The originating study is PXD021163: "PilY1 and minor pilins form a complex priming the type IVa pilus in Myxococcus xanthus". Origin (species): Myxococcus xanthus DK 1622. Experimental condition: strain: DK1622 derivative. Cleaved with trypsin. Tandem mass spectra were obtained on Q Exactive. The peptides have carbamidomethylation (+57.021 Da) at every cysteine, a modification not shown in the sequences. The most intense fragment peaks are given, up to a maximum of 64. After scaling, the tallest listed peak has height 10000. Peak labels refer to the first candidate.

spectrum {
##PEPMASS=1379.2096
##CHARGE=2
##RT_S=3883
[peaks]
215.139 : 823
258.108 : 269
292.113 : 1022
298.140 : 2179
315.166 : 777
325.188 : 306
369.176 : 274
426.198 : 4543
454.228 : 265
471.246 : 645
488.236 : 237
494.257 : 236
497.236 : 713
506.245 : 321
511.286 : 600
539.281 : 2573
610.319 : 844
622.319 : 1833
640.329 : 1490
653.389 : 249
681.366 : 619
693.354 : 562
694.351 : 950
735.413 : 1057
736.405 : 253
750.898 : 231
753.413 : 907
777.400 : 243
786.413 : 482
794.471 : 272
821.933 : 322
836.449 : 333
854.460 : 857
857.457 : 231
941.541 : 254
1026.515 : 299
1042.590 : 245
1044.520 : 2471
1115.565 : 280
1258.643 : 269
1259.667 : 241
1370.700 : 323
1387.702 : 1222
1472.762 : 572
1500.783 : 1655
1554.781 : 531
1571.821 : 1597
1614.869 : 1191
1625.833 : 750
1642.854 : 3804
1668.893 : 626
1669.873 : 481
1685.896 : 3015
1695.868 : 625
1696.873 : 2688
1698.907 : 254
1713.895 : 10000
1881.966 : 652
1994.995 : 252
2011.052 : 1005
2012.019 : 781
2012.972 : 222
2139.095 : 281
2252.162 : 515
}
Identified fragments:
292.113: y3 +TGD
506.245: y5 +TL
1044.520: y10
1115.565: y11 +A
1370.700: y14 +IAA
471.246: b3 +QWR
794.471: b6 +PIL
941.541: b7 +F
1042.590: b8 +T
1258.643: b10 +SE
1387.702: b11 +E
1500.783: b12 +I
750.898: b12^2+
1571.821: b13 +A
786.413: b13^2+
1642.854: b14 +A
821.933: b14^2+
1713.895: b15 +A
857.457: b15^2+
1881.966: b17 +PA
2011.052: b18 +E
2139.095: b19 +Q
2252.162: b20 +I
488.236: y5-H2O
1026.515: y10-H2O
454.228: b3-NH3
1554.781: b13-NH3
777.400: b13-H2O^2+
1625.833: b14-NH3
1695.868: b15-H2O
1696.873: b15-NH3
1614.869: a14
1685.896: a15
215.139: int IT
258.108: int EQ
298.140: int PAE
369.176: int APAE
426.198: int PAEQ
539.281: int PAEQI
640.329: int PAEQIT
Peptide call: QWRPILFTSEEIAAAPAEQITLTGD - confident
PTMs: none
Chemical formula: C124H193N31O40
Calculated mass: 2756.4021 Da
Cleavages seen: 15 of 24
Protein: Penicillin acylase family protein (MXAN_2906, Q1D8A6)
Protein positions: 799-823
Species: Myxococcus xanthus
Neutral mass: 2756.405 Da
Residues whose order the peaks leave open: Q1-R3, P4-L6, S9-E10, P16-A17, T21-L22, T23-D25